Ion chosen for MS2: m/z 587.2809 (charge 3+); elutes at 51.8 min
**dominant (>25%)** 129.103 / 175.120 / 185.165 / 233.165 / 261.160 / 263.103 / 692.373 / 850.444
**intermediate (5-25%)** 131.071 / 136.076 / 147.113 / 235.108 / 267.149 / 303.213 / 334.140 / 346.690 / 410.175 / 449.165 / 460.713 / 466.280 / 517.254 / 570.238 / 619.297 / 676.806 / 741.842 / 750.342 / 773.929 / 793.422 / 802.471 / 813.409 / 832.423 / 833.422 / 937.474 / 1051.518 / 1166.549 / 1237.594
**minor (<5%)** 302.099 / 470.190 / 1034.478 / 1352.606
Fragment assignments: 175.12 = y1 +R; 303.21 = y2 +K; 466.28 = y3 +Y; 692.37 = y5 +PE; 346.69 = y5^2; 793.42 = y6 +T; 850.44 = y7 +G; 937.47 = y8 +S; 1051.52 = y9 +N; 1166.55 = y10 +D; 1237.59 = y11 +A; 619.30 = y11^2; 1352.61 = y12 +D; 676.81 = y12^2; 750.34 = y13^2 +F; 261.16 = b2 +LF; 832.42 = y7-H2O; 833.42 = y7-NH3; 517.25 = y9-H2O^2; 233.17 = a2; 235.11 = internal FD-CO; 263.10 = internal FD; 302.10 = internal DAD; 334.14 = internal FDA; 410.18 = internal FFD; 449.17 = internal FDAD; 136.08 = immonium Y
Plausible peptides:
#1 LFFDADNSGTPEYKR (99%)
Mods: none
Chemical formula: C79H114N20O26
Calculated monoisotopic mass: 1758.8213 Da
Matched intensity: 73%
From protein: Heat shock protein 101 (PF3D7_1116800, Q8IIJ8)
Species: Plasmodium falciparum
Precursor neutral mass: 1758.821 Da

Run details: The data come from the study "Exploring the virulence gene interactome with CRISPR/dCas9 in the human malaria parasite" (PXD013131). The sample derives from Plasmodium falciparum 3D7. Recorded for this sample: strain: 3D7. Cleavage enzyme: trypsin. These are HCD spectra acquired on Q Exactive HF-X.